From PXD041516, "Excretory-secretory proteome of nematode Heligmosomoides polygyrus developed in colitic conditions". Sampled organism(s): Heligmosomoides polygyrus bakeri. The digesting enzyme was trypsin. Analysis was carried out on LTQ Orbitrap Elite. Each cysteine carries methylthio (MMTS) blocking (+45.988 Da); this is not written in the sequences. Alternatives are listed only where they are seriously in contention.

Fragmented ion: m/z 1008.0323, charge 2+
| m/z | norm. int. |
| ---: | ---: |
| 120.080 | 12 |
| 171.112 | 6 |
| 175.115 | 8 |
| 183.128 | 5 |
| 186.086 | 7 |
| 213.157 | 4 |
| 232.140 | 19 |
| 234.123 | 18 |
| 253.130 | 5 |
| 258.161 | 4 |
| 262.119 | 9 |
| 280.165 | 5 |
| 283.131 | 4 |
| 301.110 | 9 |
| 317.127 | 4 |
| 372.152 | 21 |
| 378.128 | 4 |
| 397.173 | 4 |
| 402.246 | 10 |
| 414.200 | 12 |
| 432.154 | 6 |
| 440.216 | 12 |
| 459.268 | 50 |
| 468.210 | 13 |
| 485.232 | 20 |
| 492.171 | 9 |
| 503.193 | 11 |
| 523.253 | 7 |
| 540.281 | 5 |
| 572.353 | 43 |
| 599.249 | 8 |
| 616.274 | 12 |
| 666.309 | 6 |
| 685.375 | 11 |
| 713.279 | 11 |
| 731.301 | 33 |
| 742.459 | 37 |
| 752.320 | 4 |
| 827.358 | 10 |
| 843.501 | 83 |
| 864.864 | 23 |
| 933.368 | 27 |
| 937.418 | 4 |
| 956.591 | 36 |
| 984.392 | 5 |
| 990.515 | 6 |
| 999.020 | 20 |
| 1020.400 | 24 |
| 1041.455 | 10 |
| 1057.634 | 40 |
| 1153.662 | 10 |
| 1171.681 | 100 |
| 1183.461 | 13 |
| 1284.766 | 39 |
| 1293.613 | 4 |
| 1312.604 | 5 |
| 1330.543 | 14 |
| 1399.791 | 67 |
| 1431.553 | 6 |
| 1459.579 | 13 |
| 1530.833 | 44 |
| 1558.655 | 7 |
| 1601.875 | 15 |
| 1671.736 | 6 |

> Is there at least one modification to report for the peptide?
No, none.

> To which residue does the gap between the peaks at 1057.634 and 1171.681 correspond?
The step is 114.047; asparagine (N) has residue mass 114.043 and matches it.

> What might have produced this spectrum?
- IGENAMDINTITGIIGGIGR, probability 99%

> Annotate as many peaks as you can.
171.112 [b2+]; 186.086 [NA internal]; 232.140 [y2+]; 317.127 [NAM internal]; 372.152 [GENA internal]; 397.173 [b4-NH3+]; 402.246 [y4+]; 414.200 [b4+]; 432.154 [NAMD internal]; 459.268 [y5+]; 468.210 [b5-NH3+]; 485.232 [b5+]; 572.353 [y6+]; 599.249 [b6-NH3+]; 616.274 [b6+]; 731.301 [b7+]; 742.459 [y8+]; 827.358 [b8-NH3+]; 843.501 [y9+]; 956.591 [y10+]; 999.020 [p-H2O++]; 1041.455 [b10-H2O+]; 1057.634 [y11+]; 1153.662 [y12-H2O+]; 1171.681 [y12+]; 1284.766 [y13+]; 1399.791 [y14+]; 1530.833 [y15+]; 1601.875 [y16+]

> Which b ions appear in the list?
b2, b4, b5, b6 and b7.

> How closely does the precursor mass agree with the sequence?
Expected m/z 1008.0331; deviation -0.8 ppm.